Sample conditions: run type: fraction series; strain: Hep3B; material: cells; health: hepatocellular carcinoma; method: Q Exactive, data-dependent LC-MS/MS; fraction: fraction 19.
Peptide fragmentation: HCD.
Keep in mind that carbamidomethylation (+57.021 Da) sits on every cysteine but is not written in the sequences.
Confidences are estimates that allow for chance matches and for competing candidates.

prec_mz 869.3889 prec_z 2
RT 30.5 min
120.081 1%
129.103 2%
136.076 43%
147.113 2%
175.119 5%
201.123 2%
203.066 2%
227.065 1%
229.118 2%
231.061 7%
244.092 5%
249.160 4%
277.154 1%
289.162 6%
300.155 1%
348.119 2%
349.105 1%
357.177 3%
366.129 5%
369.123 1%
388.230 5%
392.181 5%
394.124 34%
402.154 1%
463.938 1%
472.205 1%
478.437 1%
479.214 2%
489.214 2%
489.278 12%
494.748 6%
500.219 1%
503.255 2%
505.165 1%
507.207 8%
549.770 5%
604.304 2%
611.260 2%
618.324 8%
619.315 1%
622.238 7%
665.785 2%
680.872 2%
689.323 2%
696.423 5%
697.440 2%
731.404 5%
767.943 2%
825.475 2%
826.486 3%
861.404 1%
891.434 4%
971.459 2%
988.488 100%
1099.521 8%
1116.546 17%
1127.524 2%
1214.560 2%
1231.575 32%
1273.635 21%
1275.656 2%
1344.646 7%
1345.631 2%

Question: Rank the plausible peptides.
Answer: DDYLDQPCLETVNR, probability 99%

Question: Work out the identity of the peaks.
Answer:
136.076,imm. Y
175.119,y1
201.123,internal TV
203.066,a2
229.118,internal LD
231.061,b2
244.092,internal DQ
249.160,internal YL-CO
277.154,internal YL
289.162,y2
357.177,internal LDQ
366.129,a3
388.230,y3
392.181,internal DYL
394.124,b3
479.214,a4
489.278,y4
494.748,y8²⁺
500.219,internal PCLE
507.207,b4
549.770,y9-H2O²⁺
618.324,y5
622.238,b5
731.404,y6
891.434,y7
971.459,y8-NH3
988.488,y8
1099.521,y9-NH3
1116.546,y9
1231.575,y10
1344.646,y11

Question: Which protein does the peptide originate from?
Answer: Rab GDP dissociation inhibitor alpha (GDI1, P31150), residues 195 to 208.